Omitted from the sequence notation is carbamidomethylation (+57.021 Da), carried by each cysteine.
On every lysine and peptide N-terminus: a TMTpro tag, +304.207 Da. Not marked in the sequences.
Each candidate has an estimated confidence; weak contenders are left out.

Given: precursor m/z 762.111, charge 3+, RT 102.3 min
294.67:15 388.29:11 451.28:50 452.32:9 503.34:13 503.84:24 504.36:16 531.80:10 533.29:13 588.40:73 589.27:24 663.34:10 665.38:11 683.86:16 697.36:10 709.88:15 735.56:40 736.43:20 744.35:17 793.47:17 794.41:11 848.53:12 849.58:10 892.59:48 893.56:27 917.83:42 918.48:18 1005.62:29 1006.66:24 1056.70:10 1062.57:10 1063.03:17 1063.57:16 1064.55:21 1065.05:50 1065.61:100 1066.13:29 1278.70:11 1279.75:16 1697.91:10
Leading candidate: LDLFVIGTDSALFHK (confidence 0.99)
PTMs: only the fixed ones; Calculated mass: 2283.3124 Da; Matched intensity: 59%; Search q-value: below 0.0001; Taxon: Streptomyces formicae
Annotation: {"294.67": "y2++", "451.28": "y1+", "452.32": "y1+ M+1", "503.34": "b6++", "531.80": "b7++", "533.29": "b2+", "588.40": "y2+", "589.27": "y2+ M+1", "683.86": "b10++", "697.36": "y10++", "709.88": "b11-H2O++", "735.56": "y3+", "736.43": "y3+ M+1", "793.47": "b4+", "848.53": "y4+", "892.59": "b5+", "893.56": "b5+ M+1", "917.83": "b14++", "1005.62": "b6+", "1006.66": "y6+", "1062.57": "b7+", "1278.70": "b9+", "1279.75": "y9+"}

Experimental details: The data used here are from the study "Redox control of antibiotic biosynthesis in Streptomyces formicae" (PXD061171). In terms of species, the sample is from Streptomyces formicae. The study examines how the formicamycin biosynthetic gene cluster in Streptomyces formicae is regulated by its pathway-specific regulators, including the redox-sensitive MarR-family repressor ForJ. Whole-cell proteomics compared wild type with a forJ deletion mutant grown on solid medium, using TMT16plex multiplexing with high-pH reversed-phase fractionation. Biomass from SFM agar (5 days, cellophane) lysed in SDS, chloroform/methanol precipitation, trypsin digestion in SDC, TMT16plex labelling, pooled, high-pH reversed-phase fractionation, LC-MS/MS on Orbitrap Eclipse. The sample: material: whole-cell biomass; medium: SFM agar; time: 5 days growth. The digest was prepared with trypsin. Instrument: Orbitrap Eclipse (fragmentation by CID). Fragment masses are of low resolution, good to about 0.5 m/z.